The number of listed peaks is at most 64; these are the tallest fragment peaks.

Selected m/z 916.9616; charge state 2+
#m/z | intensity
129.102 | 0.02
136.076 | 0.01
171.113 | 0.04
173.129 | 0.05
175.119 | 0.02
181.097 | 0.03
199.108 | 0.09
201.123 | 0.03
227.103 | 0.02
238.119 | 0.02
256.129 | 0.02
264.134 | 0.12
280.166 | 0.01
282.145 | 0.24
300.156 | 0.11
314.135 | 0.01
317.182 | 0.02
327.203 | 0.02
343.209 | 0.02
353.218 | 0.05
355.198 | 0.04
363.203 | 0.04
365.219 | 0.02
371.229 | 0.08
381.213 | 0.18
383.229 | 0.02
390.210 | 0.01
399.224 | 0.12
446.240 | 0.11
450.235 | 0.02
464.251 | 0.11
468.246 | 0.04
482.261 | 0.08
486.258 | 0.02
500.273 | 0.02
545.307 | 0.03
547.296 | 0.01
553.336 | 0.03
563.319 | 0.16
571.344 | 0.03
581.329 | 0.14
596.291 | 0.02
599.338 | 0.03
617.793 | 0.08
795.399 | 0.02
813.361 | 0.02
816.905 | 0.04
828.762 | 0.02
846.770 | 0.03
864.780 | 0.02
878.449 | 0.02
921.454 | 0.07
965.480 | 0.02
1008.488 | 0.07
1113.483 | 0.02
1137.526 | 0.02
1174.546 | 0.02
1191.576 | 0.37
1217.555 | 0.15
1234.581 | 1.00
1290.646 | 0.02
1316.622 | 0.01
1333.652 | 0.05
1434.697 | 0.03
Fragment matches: 175.119 = y1 +R; 390.210 = y3 +NT; 921.454 = y7; 1008.488 = y8 +S; 1137.526 = y9 +E; 1234.581 = y10 +P; 617.793 = y10^2; 1333.652 = y11 +V; 1434.697 = y12 +T; 816.905 = y14^2 +PT; 201.123 = b2 +SL; 399.224 = b4 +PT; 500.273 = b5 +T; 599.338 = b6 +V; 1217.555 = y10-17; 1316.622 = y11-17; 280.166 = b3-18; 381.213 = b4-18; 482.261 = b5-18; 581.329 = b6-18; 173.129 = a2; 371.229 = a4; 571.344 = a6; 171.113 = internal PT-28; 181.097 = internal PT-18; 199.108 = internal PT; 227.103 = internal PE; 282.145 = internal PTT-18; 300.156 = internal PTT; 314.135 = internal PES; 136.076 = imm Y
Candidate: SLPTTVPESPN[Deamidated]YRNTR (leaning); SLPTTVPESPNYR[Deamidated]NTR (doubtful); SLPTTVPESPNYRN[Deamidated]TR (doubtful)
Localization is not certain.
Source protein: La-related protein 1 (LARP1, Q6PKG0)
Residues: 766-781

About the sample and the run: Species sampled: Homo sapiens. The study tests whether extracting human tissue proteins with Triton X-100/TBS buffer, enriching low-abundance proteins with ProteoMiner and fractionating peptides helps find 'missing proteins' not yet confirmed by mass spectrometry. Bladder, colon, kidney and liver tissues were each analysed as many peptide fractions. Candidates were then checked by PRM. Conditions of this sample: material: kidney tissue; method: LC-MS/MS, Q Exactive HF. The peptides result from digestion with trypsin. Spectra were acquired by HCD fragmentation.